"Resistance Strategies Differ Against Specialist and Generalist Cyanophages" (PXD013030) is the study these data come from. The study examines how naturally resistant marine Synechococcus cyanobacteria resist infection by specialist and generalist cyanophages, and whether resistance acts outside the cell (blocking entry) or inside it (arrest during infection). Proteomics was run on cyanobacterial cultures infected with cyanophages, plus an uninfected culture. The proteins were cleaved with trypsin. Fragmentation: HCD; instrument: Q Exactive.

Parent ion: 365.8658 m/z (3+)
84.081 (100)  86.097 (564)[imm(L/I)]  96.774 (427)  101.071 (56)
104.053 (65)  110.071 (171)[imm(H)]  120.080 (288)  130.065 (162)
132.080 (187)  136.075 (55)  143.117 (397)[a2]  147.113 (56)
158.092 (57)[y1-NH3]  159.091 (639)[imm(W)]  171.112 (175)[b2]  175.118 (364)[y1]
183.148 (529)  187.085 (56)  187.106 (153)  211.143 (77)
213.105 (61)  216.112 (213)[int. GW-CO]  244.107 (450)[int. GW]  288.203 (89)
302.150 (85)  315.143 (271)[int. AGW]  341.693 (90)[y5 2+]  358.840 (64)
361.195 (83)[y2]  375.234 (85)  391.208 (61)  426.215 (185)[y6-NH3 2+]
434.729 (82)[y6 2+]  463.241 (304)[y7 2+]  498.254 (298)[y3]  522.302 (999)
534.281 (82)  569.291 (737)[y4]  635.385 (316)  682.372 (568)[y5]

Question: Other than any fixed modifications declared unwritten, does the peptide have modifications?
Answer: None to report.

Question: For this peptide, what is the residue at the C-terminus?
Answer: R = arginine.

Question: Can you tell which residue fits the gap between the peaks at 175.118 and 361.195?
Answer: The separation is 186.077, consistent with tryptophan (W) at residue mass 186.079.

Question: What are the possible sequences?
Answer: VAGWLAHWR
Assignment confidence: secure, 99%
Alternatives: none

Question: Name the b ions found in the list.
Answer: b2.